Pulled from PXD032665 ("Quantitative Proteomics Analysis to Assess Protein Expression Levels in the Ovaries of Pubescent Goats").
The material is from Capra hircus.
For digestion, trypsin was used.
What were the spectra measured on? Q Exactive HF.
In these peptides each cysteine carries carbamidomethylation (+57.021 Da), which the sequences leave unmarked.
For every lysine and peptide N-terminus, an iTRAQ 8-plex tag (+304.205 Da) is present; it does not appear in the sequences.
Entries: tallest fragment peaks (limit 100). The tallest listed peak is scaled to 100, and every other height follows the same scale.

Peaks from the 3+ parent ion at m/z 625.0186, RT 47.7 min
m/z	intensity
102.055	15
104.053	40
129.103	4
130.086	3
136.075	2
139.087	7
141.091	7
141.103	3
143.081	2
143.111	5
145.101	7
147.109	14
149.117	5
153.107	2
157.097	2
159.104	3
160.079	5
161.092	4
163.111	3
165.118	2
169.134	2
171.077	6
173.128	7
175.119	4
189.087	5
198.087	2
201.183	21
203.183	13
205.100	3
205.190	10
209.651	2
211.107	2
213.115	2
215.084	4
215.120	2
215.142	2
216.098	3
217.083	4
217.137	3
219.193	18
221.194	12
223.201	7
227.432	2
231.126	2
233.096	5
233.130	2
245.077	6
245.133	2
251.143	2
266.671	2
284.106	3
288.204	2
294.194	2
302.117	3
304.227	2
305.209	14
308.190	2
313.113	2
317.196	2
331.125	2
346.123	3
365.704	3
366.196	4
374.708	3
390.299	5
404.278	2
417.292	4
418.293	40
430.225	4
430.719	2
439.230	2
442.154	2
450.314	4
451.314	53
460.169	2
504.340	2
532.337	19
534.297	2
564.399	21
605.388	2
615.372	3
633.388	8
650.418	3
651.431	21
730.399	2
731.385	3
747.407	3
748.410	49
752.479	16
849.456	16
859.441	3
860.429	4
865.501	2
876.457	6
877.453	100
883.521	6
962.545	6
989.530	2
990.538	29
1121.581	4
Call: INTDEIMTSLK (very high, 99%)
Modifications: only the fixed ones
Formula: C67[13C]14H141N19[15N]2O26S
Theoretical neutral mass: 1872.0488 Da
Share of listed intensity explained: 68%
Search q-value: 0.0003
Residues whose order the peaks leave open: none
Assignments: y1 = 451.314; y2 = 564.399; y3 = 651.431; y4 = 752.479; y5 = 883.521; b1 = 418.293; b2 = 532.337; b3 = 633.388; b4 = 748.410; b5 = 877.453; b6 = 990.538; b7 = 1121.581; y5-H2O = 865.501; b3-H2O = 615.372; b4-H2O = 730.399; b4-NH3 = 731.385; b5-H2O = 859.441; b5-NH3 = 860.429; a1 = 390.299; a2 = 504.340; a3 = 605.388; a5 = 849.456; a6 = 962.545; internal TS-CO = 161.092; internal TS-H2O = 171.077; internal TS = 189.087; internal NT-H2O = 198.087; internal MT-CO = 205.100; internal MT-H2O = 215.084; internal NT = 216.098; internal TD = 217.083; internal IM-CO = 217.137; internal MT = 233.096; internal DE = 245.077; internal IM = 245.133; internal NTD-H2O = 313.113; internal NTD = 331.125; internal TDE = 346.123; Imm-E = 102.055; Imm-M = 104.053; cleaved tag = 305.209